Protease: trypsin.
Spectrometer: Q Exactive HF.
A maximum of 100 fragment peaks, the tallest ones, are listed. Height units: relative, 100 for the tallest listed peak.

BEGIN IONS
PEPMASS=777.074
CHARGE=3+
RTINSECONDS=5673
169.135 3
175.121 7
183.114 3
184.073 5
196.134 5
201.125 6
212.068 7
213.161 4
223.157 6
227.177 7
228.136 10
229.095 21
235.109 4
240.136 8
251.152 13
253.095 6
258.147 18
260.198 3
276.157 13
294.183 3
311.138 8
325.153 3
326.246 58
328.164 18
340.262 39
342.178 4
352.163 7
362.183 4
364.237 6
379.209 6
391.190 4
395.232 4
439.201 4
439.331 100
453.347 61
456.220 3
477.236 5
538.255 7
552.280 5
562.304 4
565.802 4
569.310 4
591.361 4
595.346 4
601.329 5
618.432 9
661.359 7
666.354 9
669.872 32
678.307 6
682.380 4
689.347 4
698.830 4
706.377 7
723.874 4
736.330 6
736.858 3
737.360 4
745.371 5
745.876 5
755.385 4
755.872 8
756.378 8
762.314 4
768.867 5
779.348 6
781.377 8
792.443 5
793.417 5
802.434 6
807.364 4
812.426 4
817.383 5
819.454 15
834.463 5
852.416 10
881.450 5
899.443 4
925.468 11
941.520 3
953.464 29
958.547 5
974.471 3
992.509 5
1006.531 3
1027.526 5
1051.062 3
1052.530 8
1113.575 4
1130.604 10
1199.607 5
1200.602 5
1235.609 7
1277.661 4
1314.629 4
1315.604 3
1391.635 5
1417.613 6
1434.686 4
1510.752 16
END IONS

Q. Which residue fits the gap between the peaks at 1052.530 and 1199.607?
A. That is a gap of 147.077, so it matches phenylalanine (F) (residue mass 147.068).

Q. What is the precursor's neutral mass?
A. It comes to 2328.200 Da, via (m/z − 1.00728) × 3.

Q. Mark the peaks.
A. 276.157 = y2+ +EK; 538.255 = y4+ +FD; 666.354 = y5+ +K; 781.377 = y6+ +D; 391.190 = y6++; 852.416 = y7+ +A; 953.464 = y8+ +T; 477.236 = y8++; 1052.530 = y9+ +V; 1199.607 = y10+ +F; 1314.629 = y11+ +D; 1510.752 = y13+ +PV; 755.872 = y13++; 812.426 = y14++ +L; 1051.062 = y18++; 229.095 = b2+ +NN; 328.164 = b3+ +V; 456.220 = b4+ +Q; 569.310 = b5+ +I; 706.377 = b6+ +H; 819.454 = b7+ +L; 1130.604 = b10+ +PVD; 565.802 = b10++; 1277.661 = b11+ +F; 1027.526 = b18++; 258.147 = y2-H2O+; 992.509 = y17-H2O++; 212.068 = b2-NH3+; 311.138 = b3-NH3+; 439.201 = b4-NH3+; 552.280 = b5-NH3+; 689.347 = b6-NH3+; 802.434 = b7-NH3+; 1113.575 = b10-NH3+; 342.178 = internal NVQ; 364.237 = internal IHL; 379.209 = internal QIH; 756.378 = y13++ isotope; 1200.602 = y10+ isotope

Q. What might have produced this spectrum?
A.
* NNVQIHLPVDFVTADKFDEK - 0.99

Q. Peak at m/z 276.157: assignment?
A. The ion at m/z 276.157 is y2+, corresponding to the last 2 residues (EK), charge 1+.

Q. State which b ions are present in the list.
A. b2, b3, b4, b5, b6, b7, b10, b11 and b18.

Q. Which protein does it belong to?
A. Phosphoglycerate kinase (IscW_ISCW015616, B7P585, Ixodes scapularis), residues 274 to 293.